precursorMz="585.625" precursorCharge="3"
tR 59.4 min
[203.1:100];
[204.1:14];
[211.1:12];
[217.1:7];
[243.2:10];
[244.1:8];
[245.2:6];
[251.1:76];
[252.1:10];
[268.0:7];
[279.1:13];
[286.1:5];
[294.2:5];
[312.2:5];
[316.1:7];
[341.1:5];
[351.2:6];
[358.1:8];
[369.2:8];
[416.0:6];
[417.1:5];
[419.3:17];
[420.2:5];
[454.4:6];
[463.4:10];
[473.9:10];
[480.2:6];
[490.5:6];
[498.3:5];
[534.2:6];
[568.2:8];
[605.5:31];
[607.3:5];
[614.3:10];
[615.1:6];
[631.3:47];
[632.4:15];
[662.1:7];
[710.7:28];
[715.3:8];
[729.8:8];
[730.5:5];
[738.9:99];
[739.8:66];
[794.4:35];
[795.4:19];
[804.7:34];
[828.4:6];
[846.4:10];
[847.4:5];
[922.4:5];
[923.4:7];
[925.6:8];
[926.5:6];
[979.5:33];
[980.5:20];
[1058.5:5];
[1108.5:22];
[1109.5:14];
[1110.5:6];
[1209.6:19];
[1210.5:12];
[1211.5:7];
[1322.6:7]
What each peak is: 419.3 -> y3 +IMR; 534.2 -> y4 +D; 631.3 -> y5 +P; 316.1 -> y5++; 794.4 -> y6 +Y; 922.4 -> y7 +K; 979.5 -> y8 +G; 490.5 -> y8++; 1108.5 -> y9 +E; 1209.6 -> y10 +T; 605.5 -> y10++; 1322.6 -> y11 +L; 662.1 -> y11++; 710.7 -> y12++ +P; 473.9 -> y12+++; 738.9 -> y13++ +G; 804.7 -> y14++ +M; 279.1 -> b2 +FM; 614.3 -> y5-NH3; 729.8 -> y13-H2O++; 251.1 -> a2; 420.2 -> y3 iso1; 632.4 -> y5 iso1; 795.4 -> y6 iso1; 980.5 -> y8 iso1; 1109.5 -> y9 iso1; 1210.5 -> y10 iso1
Suggested sequence: FMGPLTEGKYPDIMR - 99%
Elemental formula: C79H123N19O22S2; Matched intensity: 59%; Precursor neutral mass: 1753.853 Da; Termini: one end was not made by the enzyme

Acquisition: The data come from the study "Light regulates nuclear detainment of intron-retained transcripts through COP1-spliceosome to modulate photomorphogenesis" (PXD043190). Sample from Arabidopsis thaliana. Protease used: trypsin. Mass spectrometer: Orbitrap Fusion. Fragmentation method: HCD. Fragments were measured at unit resolution, so match them within 0.5 m/z.